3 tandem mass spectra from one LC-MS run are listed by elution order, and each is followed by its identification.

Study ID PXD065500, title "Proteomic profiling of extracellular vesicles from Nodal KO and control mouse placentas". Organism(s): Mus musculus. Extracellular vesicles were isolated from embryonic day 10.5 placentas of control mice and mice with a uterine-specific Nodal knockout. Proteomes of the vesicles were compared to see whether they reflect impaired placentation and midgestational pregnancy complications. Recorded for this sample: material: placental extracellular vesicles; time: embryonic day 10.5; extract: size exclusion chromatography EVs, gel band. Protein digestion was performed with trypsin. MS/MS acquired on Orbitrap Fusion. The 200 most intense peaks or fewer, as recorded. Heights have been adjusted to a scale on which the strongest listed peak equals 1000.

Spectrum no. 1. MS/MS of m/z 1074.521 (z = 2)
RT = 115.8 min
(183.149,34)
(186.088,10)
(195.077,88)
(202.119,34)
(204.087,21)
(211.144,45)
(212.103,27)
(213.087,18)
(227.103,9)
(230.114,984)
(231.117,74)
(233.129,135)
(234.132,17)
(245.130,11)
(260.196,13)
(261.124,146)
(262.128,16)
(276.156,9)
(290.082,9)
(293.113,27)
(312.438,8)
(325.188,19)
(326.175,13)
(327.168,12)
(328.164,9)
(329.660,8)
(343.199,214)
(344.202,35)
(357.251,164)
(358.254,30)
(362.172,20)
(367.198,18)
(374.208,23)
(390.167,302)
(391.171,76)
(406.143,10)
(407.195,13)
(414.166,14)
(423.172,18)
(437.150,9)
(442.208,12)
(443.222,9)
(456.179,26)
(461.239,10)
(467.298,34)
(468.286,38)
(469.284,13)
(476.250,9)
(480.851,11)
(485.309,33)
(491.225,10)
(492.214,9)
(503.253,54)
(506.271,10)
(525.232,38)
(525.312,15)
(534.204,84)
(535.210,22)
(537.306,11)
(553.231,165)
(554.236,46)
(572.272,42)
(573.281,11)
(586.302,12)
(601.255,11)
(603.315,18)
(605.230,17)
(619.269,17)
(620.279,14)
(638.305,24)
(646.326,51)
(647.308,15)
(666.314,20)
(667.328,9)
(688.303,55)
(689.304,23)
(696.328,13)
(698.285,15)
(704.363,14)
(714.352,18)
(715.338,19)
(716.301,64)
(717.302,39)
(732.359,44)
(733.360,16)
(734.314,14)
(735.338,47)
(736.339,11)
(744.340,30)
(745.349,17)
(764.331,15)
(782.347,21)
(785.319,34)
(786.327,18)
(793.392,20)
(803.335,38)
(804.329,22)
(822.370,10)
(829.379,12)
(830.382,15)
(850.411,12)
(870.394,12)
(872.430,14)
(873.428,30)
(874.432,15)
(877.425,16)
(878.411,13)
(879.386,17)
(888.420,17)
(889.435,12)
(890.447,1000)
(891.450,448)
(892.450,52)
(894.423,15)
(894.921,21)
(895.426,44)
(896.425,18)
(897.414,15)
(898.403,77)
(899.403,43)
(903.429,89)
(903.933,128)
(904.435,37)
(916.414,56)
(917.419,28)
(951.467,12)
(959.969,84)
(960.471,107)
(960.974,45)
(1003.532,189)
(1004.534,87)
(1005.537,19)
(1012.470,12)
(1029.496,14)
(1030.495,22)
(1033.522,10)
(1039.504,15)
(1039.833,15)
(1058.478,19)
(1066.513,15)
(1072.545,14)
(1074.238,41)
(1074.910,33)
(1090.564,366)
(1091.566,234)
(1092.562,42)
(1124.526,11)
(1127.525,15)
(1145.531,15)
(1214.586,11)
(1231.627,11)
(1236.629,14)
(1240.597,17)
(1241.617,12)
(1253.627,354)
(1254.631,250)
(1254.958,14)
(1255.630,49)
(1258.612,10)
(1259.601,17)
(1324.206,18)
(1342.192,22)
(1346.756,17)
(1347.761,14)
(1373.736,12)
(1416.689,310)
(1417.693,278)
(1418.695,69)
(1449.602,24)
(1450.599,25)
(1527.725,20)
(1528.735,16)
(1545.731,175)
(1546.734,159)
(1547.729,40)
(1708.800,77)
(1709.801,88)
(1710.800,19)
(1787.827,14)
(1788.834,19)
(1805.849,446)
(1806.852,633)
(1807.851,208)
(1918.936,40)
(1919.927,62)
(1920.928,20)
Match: TQLPYEYYSLPFC[+58.0055]QPIK, 90%
Labelled peaks: 183.149 [internal LP-28], 202.119 [a2], 211.144 [internal LP], 212.103 [b2-18], 213.087 [b2-17], 230.114 [b2], 231.117 [b2 isotope], 233.129 [internal PY-28], 234.132 [internal PY-28 isotope], 245.130 [internal PF], 260.196 [y2], 261.124 [internal PY], 262.128 [internal PY isotope], 290.082 [internal C[+58.0055]Q], 293.113 [internal YE], 325.188 [b3-18], 326.175 [b3-17], 343.199 [b3], 344.202 [b3 isotope], 357.251 [y3], 358.254 [y3 isotope], 374.208 [internal LPY], 390.167 [internal PYE], 391.171 [internal PYE isotope], 406.143 [internal PFC[+58.0055]], 414.166 [internal YYS], 437.150 [internal FC[+58.0055]Q], 456.179 [internal YEY], 461.239 [internal YSLP], 467.298 [y4-18], 468.286 [y4-17], 469.284 [y4-17 isotope], 485.309 [y4], 503.253 [internal LPYE], 534.204 [internal PFC[+58.0055]Q], 535.210 [internal PFC[+58.0055]Q isotope], 553.231 [internal PYEY], 554.236 [internal PYEY isotope], 603.315 [b5], 646.326 [y5], 704.363 [a6], 714.352 [b6-18], 715.338 [b6-17], 716.301 [internal PYEYY], 717.302 [internal PYEYY isotope], 732.359 [b6], 733.360 [b6 isotope], 744.340 [internal PFC[+58.0055]QPI], 745.349 [internal PFC[+58.0055]QPI isotope], 793.392 [y6], 803.335 [internal PYEYYS], 804.329 [internal PYEYYS isotope], 873.428 [y7-17], 874.432 [y7-17 isotope], 890.447 [y7], 891.450 [y7 isotope], 892.450 [y7 2nd isotope], 894.423 [y14-18^2], 894.921 [y14-17^2], 895.426 [b7], 896.425 [b7 isotope], 897.414 [b7 2nd isotope], 903.429 [y14^2], 903.933 [y14^2 isotope], 904.435 [y14^2 2nd isotope], 951.467 [y15-17^2], 959.969 [y15^2], 960.471 [y15^2 isotope], 960.974 [y15^2 2nd isotope], 1003.532 [y8], 1004.534 [y8 isotope], 1005.537 [y8 2nd isotope], 1030.495 [a8], 1058.478 [b8], 1072.545 [y9-18], 1090.564 [y9], 1091.566 [y9 isotope], 1092.562 [y9 2nd isotope], 1240.597 [b10-18], 1241.617 [b10-18 isotope], 1253.627 [y10], 1254.631 [y10 isotope], 1255.630 [y10 2nd isotope], 1258.612 [b10], 1416.689 [y11], 1417.693 [y11 isotope], 1418.695 [y11 2nd isotope], 1527.725 [y12-18], 1528.735 [y12-18 isotope], 1545.731 [y12], 1546.734 [y12 isotope], 1547.729 [y12 2nd isotope], 1708.800 [y13], 1709.801 [y13 isotope], 1710.800 [y13 2nd isotope], 1787.827 [y14-18], 1788.834 [y14-17], 1805.849 [y14], 1806.852 [y14 isotope], 1807.851 [y14 2nd isotope], 1918.936 [y15], 1919.927 [y15 isotope], 1920.928 [y15 2nd isotope]

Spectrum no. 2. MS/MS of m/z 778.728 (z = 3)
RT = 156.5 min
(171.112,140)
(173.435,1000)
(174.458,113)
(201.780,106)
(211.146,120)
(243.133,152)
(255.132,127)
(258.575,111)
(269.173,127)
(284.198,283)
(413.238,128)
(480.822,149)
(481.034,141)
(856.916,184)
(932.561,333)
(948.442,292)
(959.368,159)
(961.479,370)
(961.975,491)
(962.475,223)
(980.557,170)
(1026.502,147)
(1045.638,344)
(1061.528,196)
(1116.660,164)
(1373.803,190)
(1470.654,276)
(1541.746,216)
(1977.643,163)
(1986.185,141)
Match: GLLEPLGLAC[+58.0055]TFIDDISAYHK, 90%
Labelled peaks: 171.112 [b2], 284.198 [b3], 413.238 [b4], 948.442 [y8], 961.479 [y17^2], 961.975 [y17^2 isotope], 962.475 [y17^2 2nd isotope], 1061.528 [y9], 1470.654 [y12]

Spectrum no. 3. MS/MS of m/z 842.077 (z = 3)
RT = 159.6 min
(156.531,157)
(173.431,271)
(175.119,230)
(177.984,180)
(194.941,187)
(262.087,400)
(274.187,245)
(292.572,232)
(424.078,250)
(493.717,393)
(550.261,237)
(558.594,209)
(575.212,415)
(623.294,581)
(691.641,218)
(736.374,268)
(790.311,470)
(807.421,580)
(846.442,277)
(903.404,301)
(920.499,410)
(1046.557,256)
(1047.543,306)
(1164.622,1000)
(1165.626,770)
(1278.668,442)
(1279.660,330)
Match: NM(ox)VDAGDAITIENPFLAIWFDR, 90%
Labelled peaks: 175.119 [y1], 262.087 [b2], 623.294 [y4], 736.374 [y5], 790.311 [b8], 807.421 [y6], 903.404 [b9], 920.499 [y7], 1164.622 [y9], 1165.626 [y9 isotope], 1278.668 [y10], 1279.660 [y10 isotope]